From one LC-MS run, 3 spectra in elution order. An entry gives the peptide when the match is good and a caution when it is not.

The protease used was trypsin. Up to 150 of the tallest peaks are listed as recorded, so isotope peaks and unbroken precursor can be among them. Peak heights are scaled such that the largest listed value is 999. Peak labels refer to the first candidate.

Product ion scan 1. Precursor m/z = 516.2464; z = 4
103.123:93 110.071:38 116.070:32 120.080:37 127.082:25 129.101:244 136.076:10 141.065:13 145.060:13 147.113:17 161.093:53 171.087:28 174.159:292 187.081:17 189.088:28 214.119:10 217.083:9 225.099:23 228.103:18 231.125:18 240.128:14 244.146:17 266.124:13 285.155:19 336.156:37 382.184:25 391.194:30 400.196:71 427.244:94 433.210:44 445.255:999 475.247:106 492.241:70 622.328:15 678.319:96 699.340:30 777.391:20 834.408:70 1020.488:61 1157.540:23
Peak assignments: 391.194 y3, 492.241 y4, 678.319 y5, 777.391 y6, 834.408 y7, 1020.488 y8, 1157.540 y9, 189.088 b2, 161.093 a2, 110.071 imm H
Putative peptide: TSGTSDVEKHWGVWTSER
Certainty: 90%
Intensity explained: 17%
Order not fixed by the main ion series: T1-S2, G3-K9, S16-R18

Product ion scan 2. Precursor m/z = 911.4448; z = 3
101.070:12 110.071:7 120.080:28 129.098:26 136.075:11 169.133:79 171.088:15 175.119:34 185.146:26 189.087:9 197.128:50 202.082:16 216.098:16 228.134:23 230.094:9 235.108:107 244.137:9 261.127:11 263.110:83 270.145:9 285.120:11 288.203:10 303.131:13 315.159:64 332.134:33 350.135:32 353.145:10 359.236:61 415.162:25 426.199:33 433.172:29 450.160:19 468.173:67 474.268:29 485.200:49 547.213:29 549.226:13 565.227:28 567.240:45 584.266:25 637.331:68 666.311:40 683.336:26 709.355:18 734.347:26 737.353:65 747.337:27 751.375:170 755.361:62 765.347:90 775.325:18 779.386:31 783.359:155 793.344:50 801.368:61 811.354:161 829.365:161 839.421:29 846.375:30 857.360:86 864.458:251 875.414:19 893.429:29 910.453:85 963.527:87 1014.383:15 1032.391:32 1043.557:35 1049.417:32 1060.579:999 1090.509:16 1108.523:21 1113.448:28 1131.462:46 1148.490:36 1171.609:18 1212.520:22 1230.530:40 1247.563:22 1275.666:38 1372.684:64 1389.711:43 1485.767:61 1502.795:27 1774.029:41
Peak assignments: none made
Putative peptide: no peptide assigned

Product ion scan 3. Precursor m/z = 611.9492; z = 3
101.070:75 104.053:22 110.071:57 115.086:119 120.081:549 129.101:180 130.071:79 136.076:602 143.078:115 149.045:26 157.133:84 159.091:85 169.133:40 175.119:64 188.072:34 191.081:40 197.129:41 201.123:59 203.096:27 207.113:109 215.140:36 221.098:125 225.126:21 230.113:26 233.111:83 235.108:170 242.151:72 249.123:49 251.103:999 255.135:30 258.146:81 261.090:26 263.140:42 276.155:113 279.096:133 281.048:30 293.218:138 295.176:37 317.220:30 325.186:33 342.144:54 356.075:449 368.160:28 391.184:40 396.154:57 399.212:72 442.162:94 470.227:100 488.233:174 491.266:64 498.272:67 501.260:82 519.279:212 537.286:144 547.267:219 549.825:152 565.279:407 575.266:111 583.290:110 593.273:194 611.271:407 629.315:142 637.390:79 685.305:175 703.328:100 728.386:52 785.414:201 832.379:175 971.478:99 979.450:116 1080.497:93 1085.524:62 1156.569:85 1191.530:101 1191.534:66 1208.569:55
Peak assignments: 276.155 y2, 470.227 y4, 685.305 y6, 832.379 y7, 979.450 y8, 1080.497 y9, 1208.569 y10, 279.096 b2, 442.162 b3, 129.101 y1-H2O, 258.146 y2-H2O, 1191.530 y10-NH3, 261.090 b2-H2O, 251.103 a2, 101.070 imm Q, 120.081 imm F, 136.076 imm Y
Putative peptide: DYYALQTFFNTPN(-17.03)EK
Certainty: 55%
Runners-up: DYYALQTFFN(-17.03)TPNEK, probability 15%; something unlisted, probability 30%
The site of the modification is ambiguous.